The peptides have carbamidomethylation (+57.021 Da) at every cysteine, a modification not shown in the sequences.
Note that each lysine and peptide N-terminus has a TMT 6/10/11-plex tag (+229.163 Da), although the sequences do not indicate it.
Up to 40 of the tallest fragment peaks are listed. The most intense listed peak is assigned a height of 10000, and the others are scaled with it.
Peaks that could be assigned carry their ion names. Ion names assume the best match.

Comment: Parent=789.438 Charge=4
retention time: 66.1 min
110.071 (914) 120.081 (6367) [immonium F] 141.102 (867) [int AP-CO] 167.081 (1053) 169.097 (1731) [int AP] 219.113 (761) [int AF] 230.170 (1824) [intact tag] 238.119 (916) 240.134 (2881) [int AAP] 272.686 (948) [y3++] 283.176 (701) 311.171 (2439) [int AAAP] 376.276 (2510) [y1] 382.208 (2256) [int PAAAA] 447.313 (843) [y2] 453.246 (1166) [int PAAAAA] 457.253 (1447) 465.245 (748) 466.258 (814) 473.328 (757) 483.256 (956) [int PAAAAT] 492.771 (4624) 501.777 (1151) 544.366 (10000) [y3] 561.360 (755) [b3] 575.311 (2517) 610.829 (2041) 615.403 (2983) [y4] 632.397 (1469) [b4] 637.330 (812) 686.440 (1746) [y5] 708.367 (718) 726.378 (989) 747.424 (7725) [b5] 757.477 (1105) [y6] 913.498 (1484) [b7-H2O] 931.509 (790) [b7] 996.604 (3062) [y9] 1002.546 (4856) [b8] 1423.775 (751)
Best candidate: AFLADPSAFAAAAPAAAATTAAPAAAAAPAK - 0.90
Modified residues: only the fixed ones
Chemical formula: C138[13C]8H230N34[15N]2O41
Share of listed intensity explained: 75%
Cleavages seen: 12 of 30
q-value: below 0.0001
Protein match: Large ribosomal subunit protein uL10 (Rplp0, P14869)
Residues: 267-297
Neutral mass: 3153.723 Da

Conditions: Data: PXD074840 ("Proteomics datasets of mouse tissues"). Organism: Mus musculus. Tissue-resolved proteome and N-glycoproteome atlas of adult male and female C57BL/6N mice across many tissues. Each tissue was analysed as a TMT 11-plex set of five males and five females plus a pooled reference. Sample conditions: strain: C57BL/6N; sex: male and female mixed in TMT set. Proteins were digested with trypsin. Tandem mass spectra were obtained on Orbitrap Exploris 240 by means of HCD fragmentation.